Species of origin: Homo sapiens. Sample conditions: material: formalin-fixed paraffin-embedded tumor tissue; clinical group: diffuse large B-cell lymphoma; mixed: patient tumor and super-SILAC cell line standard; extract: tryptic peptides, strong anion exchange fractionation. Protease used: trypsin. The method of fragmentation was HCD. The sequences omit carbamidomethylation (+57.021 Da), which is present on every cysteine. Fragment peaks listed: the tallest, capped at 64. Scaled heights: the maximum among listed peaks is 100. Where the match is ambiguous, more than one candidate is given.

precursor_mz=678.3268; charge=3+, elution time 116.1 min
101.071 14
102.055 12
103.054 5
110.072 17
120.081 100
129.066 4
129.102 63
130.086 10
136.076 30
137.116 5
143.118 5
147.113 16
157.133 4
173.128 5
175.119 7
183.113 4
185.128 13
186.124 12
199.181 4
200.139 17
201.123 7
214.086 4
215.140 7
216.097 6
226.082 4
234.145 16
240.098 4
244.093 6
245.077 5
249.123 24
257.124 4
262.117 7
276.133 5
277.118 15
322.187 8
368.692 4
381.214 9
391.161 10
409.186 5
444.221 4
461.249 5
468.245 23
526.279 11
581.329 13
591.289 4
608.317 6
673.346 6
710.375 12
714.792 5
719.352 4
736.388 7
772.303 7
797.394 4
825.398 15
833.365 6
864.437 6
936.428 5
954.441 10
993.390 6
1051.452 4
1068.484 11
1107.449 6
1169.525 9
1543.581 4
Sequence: AKFNFQQTNEDELSFSK (prob. 99%)
Formula: C90H133N23O31
Monoisotopic mass: 2031.9538 Da
Precursor mass error: +2.4 ppm
Share of listed intensity explained: 65%
Bonds covered: 14 of 16
Organism: Homo sapiens
Neutral mass: 2031.959 Da
Order not shown by the fragments: A1-K2, F3-N4
Fragment assignments: 101.071 (immonium Q); 102.055 (immonium E); 120.081 (immonium F); 129.102 (y1-H2O); 130.086 (y1-NH3); 147.113 (y1); 173.128 (int LS-CO); 183.113 (b2-NH3); 200.139 (b2); 201.123 (int LS); 216.097 (int TN); 226.082 (int NE-H2O); 234.145 (y2); 244.093 (int NE); 245.077 (int ED); 257.124 (int QQ); 262.117 (int FN); 276.133 (int FQ); 368.692 (b6^2+); 381.214 (y3); 409.186 (int FNF); 444.221 (b4-NH3); 461.249 (b4); 468.245 (y4); 581.329 (y5); 591.289 (b5-NH3); 608.317 (b5); 710.375 (y6); 719.352 (b6-NH3); 825.398 (y7); 864.437 (b7); 936.428 (y8-H2O); 954.441 (y8); 1051.452 (y9-NH3); 1068.484 (y9); 1169.525 (y10)